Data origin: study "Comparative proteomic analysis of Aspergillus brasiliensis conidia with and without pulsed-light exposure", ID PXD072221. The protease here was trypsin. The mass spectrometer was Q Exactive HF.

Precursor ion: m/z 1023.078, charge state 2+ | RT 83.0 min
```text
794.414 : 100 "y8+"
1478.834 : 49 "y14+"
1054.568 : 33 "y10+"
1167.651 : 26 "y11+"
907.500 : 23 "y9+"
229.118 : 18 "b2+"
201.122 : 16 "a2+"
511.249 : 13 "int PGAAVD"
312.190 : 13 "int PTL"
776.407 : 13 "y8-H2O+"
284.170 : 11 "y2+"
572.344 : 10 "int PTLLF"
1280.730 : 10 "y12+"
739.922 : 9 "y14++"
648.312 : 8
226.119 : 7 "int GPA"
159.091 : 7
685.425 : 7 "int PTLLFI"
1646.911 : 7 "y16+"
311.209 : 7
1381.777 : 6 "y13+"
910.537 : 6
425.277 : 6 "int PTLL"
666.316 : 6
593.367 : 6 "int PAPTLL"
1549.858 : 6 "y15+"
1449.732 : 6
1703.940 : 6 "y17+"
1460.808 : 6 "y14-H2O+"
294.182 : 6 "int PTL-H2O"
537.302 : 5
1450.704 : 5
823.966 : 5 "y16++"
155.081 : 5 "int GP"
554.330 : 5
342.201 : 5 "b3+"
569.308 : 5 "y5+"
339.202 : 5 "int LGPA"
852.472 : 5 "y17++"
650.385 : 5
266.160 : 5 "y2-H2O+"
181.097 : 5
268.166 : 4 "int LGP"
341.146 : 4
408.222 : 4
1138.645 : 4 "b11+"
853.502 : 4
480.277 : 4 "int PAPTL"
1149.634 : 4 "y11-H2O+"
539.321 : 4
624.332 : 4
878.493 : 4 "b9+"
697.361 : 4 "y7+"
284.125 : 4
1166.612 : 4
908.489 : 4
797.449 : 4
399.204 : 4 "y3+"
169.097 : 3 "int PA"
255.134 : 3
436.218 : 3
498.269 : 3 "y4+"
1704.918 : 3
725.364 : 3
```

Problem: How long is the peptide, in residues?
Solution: Residue count: 20.

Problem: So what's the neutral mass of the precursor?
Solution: 2044.141 Da, calculated as (m/z − 1.00728) × 2.

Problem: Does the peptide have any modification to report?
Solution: No, nothing to report.

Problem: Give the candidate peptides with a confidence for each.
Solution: DILGPAPTLLFIPGAAVDHK 0.99

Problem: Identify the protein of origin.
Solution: Cholesterol oxidase (ASPBRDRAFT_204420, A0A1L9URA2), residues 962 to 981.